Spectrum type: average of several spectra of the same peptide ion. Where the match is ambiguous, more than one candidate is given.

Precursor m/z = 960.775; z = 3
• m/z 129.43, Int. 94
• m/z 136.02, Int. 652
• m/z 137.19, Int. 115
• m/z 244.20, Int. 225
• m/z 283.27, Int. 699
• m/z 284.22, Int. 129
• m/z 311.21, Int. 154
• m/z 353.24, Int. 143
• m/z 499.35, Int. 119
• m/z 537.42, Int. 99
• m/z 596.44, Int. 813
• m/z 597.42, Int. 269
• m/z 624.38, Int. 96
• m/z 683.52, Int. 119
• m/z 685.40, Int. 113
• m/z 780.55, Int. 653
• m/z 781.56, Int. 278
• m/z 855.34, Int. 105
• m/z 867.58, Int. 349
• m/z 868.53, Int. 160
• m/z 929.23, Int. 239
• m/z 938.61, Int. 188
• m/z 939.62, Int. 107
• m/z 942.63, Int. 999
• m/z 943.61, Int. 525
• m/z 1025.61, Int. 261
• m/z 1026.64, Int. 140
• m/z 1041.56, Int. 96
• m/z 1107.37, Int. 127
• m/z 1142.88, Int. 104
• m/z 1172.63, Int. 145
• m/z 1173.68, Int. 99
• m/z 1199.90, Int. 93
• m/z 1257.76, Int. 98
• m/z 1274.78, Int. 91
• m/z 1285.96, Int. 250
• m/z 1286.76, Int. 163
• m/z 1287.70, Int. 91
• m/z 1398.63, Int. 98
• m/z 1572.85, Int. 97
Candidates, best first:
- FYGDNAGEAVHFGDLDFSASPSPPSAPK	0.99
Modifications: none
Elemental formula: C130H182N32O43
Calculated mass: 2879.3039 Da
Intensity explained: 71%
Stretches of unproven order: F1-Y2, G3-D4, G7-V10, H11-F12, G13-L15, P21-S22, P24-A26, P27-K28
Annotated peaks: y_6 (596.44) | a_2 (283.27) | y_8 (780.55) | imm(Y) (136.02) | y_9 (867.58) | y_8 isotope (781.56) | y_6 isotope (597.42) | y_11 (1025.61) | y_26++ (1285.96) | y_18++ (929.23) | y_2 (244.20) | y_10 (938.61) | y_9 isotope (868.53) | b_2 (311.21) | y_12 (1172.63) | y_11 isotope (1026.64) | y_22++ (1107.37) | y_5 (499.35) | y_7 or b_13++ (683.52) | y_10 isotope (939.62) | b_16++ (855.34) | y_23++ (1142.88) | y_12 isotope (1173.68) | y_16 (1572.85) | y_24++ (1199.90) | y_13 (1287.70) | b_25-H2O++ (1274.78)

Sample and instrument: The sample derives from Zea mays. The technique used to fragment the peptides was HCD. Fragments were measured at unit resolution, so match them within 0.5 m/z.